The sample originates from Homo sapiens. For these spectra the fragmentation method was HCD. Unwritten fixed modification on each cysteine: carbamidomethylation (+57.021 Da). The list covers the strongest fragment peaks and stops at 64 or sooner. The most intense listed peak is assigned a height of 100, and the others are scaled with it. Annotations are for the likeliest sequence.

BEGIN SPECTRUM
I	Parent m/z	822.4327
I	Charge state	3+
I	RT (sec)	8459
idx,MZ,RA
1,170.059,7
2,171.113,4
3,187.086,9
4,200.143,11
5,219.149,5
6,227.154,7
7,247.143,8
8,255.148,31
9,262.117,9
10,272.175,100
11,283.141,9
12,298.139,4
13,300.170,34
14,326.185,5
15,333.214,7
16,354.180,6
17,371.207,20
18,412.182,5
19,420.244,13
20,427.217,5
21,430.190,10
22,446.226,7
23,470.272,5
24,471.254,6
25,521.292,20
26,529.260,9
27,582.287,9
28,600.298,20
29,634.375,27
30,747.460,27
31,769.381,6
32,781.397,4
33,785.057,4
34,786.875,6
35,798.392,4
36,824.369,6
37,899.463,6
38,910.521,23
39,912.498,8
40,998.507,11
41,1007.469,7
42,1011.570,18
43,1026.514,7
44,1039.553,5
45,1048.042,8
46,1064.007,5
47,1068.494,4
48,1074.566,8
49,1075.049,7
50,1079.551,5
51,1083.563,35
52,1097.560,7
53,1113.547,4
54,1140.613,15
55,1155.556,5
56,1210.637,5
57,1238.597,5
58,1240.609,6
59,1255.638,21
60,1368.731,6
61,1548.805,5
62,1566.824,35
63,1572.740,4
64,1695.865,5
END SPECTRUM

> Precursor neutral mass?
M = (m/z − 1.00728) × 3 = 2464.276 Da.

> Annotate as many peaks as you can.
272.175 a2; 1083.563 y20 2+; 1566.824 y14; 300.170 b2; 747.460 y7; 634.375 y6; 910.521 y8; 1255.638 y11; 371.207 b3; 521.292 y5; 1011.570 y9; 1140.613 y10; 420.244 y4; 998.507 y18 2+; 430.190 int GDKE; 1048.042 y19 2+; 1097.560 b10; 333.214 y3; 1075.049 y20-NH3 2+; 1368.731 y12; 769.381 b14-H2O 2+; 899.463 b8; 470.272 b4; 1695.865 y15; 1210.637 b11; 427.217 int PTID; 1548.805 y14-H2O; 1079.551 b10-H2O; 171.113 int AV

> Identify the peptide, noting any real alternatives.
WIAVGDKEPTIDETYILTSSVK
Assignment confidence: 99%

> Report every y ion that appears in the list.
y3, y4, y5, y6, y7, y8, y9, y10, y11, y12, y14, y15, y18, y19 and y20.